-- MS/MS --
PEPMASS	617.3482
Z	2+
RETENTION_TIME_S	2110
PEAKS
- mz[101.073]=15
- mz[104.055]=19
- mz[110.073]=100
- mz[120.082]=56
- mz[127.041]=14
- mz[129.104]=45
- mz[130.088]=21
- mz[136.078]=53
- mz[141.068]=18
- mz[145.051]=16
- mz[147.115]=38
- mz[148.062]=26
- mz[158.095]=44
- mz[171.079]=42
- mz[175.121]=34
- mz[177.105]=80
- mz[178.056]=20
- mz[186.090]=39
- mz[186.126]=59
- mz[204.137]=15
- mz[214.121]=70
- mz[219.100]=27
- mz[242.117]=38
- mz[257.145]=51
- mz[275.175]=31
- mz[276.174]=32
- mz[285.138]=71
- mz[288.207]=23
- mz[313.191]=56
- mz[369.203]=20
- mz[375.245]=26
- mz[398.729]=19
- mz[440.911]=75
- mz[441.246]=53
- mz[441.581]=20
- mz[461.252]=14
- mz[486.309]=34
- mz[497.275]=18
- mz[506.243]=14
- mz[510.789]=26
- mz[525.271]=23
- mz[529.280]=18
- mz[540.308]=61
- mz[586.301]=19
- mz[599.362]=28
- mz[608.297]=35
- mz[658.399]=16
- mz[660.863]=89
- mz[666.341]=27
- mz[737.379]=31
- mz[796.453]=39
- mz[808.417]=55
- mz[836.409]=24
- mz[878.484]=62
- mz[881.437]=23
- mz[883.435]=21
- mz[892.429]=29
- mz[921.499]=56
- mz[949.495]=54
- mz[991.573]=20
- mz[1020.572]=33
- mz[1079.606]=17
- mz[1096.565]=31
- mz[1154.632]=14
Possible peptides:
* NVVIAAHGN(-nh3)SLR 0.70
Explained peaks: y1 (175.121), y2 (288.207), y5 (529.280), y6 (666.341), y7 (737.379), y8 (808.417), y9 (921.499), y9++ (461.252), y10 (1020.572), y10++ (510.789), b2 (214.121), b3 (313.191), y1-NH3 (158.095), a2 (186.126), imm(H) (110.073)

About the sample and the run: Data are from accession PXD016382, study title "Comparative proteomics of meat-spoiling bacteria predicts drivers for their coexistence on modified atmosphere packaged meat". Conditions of this sample: material: bacterial cells; medium: meat simulation medium; time: exponential growth phase. Protein cleavage by trypsin. Acquisition: HCD on Q Exactive HF-X.